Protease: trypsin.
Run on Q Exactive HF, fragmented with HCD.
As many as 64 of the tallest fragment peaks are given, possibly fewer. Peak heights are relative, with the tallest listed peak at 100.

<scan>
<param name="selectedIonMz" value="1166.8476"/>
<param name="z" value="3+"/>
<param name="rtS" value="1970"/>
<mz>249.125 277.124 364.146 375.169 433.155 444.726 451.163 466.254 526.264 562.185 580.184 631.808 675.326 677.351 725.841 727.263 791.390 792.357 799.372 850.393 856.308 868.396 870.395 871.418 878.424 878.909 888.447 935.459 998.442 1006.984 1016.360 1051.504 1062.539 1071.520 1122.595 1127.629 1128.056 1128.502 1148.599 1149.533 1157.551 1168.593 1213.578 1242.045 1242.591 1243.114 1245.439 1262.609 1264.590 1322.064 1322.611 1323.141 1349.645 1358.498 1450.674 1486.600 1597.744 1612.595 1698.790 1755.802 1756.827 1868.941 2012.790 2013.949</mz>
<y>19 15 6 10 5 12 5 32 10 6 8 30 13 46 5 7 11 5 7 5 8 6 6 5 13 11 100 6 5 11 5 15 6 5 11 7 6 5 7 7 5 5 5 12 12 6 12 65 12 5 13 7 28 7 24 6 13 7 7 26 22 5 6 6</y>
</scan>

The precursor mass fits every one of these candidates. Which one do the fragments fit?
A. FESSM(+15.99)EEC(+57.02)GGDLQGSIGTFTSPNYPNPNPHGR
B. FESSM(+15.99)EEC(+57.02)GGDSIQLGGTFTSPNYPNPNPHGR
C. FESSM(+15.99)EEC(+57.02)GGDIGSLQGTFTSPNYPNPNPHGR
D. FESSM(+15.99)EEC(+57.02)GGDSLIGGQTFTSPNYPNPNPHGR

Choose A, FESSM(+15.99)EEC(+57.02)GGDLQGSIGTFTSPNYPNPNPHGR.

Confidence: almost certain
Fragment annotation: [(888.45, "y8"), (1262.61, "y11"), (677.35, "y6"), (466.25, "y4"), (631.81, "y11++"), (1349.65, "y12"), (1755.80, "y16"), (1450.67, "y13"), (249.13, "a2"), (277.12, "b2"), (1051.50, "y9"), (675.33, "y12++"), (878.42, "y16++"), (1597.74, "y14"), (444.73, "y8++"), (791.39, "y7"), (1006.98, "y19++"), (526.26, "y9++"), (375.17, "internal PNY"), (856.31, "b7"), (799.37, "y14++"), (1612.60, "b15-H2O"), (1358.50, "b12"), (727.26, "b6"), (1698.79, "y15"), (364.15, "b3"), (725.84, "y13++"), (871.42, "y8-NH3"), (1868.94, "y17"), (1213.58, "y23++")]